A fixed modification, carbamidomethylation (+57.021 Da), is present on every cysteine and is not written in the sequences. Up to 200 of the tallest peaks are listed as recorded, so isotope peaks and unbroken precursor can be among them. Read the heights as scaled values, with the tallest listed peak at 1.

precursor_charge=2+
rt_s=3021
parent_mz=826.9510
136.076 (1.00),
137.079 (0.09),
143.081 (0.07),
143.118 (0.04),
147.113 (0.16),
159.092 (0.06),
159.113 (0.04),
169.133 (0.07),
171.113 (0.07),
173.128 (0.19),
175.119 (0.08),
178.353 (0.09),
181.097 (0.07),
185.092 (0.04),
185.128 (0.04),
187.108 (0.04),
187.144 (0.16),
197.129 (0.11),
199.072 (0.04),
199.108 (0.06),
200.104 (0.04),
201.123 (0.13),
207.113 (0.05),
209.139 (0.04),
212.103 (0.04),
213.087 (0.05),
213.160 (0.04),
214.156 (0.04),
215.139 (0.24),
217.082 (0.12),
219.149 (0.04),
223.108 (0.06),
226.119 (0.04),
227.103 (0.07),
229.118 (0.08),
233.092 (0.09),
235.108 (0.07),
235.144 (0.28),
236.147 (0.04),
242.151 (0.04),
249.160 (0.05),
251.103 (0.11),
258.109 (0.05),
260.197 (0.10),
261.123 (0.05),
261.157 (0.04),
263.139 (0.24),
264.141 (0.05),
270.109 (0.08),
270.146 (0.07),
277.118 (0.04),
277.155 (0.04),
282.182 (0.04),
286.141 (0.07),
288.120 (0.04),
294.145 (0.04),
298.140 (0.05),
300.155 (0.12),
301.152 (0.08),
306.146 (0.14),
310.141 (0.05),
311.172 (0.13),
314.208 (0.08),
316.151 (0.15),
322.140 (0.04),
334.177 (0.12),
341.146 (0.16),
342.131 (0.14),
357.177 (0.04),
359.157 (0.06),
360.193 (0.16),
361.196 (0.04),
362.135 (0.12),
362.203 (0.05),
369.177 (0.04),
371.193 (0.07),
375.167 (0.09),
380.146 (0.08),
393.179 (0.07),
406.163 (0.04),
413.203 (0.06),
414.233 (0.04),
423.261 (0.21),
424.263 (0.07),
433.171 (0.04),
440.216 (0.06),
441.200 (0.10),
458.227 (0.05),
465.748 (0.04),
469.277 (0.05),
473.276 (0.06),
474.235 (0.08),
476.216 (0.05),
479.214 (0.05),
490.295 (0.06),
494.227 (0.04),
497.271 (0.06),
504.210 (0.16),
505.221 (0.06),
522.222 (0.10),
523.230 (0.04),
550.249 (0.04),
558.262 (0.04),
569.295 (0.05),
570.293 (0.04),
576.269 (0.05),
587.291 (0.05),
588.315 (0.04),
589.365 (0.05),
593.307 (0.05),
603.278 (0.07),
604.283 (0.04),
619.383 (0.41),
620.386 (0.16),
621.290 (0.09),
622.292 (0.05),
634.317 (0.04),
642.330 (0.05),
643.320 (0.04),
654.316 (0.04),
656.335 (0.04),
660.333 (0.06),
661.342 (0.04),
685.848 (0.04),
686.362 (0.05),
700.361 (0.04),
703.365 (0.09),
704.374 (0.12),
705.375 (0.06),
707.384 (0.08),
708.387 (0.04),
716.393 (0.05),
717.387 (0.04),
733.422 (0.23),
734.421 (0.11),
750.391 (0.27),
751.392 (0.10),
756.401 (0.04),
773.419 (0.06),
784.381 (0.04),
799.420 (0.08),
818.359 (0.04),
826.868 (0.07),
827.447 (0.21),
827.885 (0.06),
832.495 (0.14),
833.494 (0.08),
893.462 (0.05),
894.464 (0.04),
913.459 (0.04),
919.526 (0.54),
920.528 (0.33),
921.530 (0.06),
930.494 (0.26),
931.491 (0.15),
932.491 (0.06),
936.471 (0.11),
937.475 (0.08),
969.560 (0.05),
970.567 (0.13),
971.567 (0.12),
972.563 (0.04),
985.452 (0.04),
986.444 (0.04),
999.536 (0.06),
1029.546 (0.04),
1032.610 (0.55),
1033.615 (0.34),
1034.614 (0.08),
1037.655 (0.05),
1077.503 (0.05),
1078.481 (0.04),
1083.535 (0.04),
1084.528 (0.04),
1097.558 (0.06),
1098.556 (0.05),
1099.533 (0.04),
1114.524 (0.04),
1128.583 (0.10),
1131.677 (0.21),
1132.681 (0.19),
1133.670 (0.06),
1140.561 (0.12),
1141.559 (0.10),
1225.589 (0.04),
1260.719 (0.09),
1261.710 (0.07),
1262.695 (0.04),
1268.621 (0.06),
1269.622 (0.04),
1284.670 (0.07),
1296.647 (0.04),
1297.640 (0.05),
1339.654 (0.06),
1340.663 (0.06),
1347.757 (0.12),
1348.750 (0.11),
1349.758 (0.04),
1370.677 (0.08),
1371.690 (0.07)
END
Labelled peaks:
- 136.076: immonium Y
- 1032.610: y9
- 919.526: y8
- 619.383: y5
- 1033.615: y9 iso1
- 920.528: y8 iso1
- 733.422: y6
- 423.261: y3
- 1131.677: y10
- 1132.681: y10 iso1
- 360.193: internal PVY
- 504.210: b5-18
- 620.386: y5 iso1
- 147.113: y1
- 316.151: internal SEV
- 832.495: y7
- 306.146: b3
- 311.172: internal VNP
- 362.135: internal YSE-18
- 1347.757: y12
- 734.421: y6 iso1
- 1348.750: y12 iso1
- 260.197: y2
- 522.222: b5
- 375.167: b4-18
- 621.290: b6
- 1260.719: y11
- 137.079: immonium Y iso1
- 380.146: internal YSE
- 301.152: internal SVN
- 833.494: y7 iso1
- 1034.614: y9 iso2
- 474.235: internal NPVY
- 603.278: b6-18
- 424.263: y3 iso1
- 143.081: b2
- 393.179: b4
- 473.276: internal PVYL
- 921.530: y8 iso2
- 479.214: internal YSEV
- 622.292: b6 iso1
- 716.393: y6-17
- 298.140: internal SEV-18
- 414.233: internal ISVN
- 322.140: internal AYS
- 361.196: internal PVY iso1
- 523.230: b5 iso1
- 494.227: a5
- 604.283: b6-18 iso1
- 1349.758: y12 iso2
Candidate sequences:
1. AAYSEVISVNPVYLK, 0.99
Modified residues: none | Mass error: +3.2 ppm | Share of listed intensity explained: 42% | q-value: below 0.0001 | Stretches of unproven order: P11-V12

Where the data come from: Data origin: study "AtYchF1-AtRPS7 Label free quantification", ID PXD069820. Organism: Arabidopsis thaliana. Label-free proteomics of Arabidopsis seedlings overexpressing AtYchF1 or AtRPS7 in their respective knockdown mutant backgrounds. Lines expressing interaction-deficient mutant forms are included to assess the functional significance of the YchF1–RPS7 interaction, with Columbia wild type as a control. Sample conditions: material: whole seedlings; time: 11 days old. The digest was prepared with trypsin. Spectra were acquired by HCD fragmentation; the instrument was Orbitrap Fusion Lumos.